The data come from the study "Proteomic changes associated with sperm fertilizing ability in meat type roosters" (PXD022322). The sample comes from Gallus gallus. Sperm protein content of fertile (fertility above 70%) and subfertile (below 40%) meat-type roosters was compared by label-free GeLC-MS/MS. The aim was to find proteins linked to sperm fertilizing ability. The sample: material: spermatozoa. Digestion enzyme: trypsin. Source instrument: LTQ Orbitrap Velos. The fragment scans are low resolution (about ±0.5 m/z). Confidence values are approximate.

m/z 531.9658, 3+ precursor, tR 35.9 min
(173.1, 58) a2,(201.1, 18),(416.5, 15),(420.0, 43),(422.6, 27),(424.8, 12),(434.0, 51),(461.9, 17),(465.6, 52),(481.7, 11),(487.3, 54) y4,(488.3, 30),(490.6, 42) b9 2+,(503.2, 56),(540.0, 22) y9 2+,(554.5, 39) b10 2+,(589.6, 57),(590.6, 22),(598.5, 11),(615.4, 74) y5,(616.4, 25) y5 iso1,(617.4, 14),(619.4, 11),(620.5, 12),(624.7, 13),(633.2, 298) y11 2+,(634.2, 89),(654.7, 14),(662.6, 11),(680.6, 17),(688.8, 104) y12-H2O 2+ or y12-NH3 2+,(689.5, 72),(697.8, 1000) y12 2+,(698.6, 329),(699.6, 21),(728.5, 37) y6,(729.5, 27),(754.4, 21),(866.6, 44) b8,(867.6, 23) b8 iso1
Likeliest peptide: SLESVRGHLQAQLR
Confidence in the match: high, 99%
Mods: none
Cleavages seen: 6 of 13
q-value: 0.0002
From protein: Outer dense fiber protein 2 (ODF2, Q5ZKK5)
Taxon: Gallus gallus
Residues whose order the peaks leave open: S1-L2, S4-V5, R6-H8, A11-R14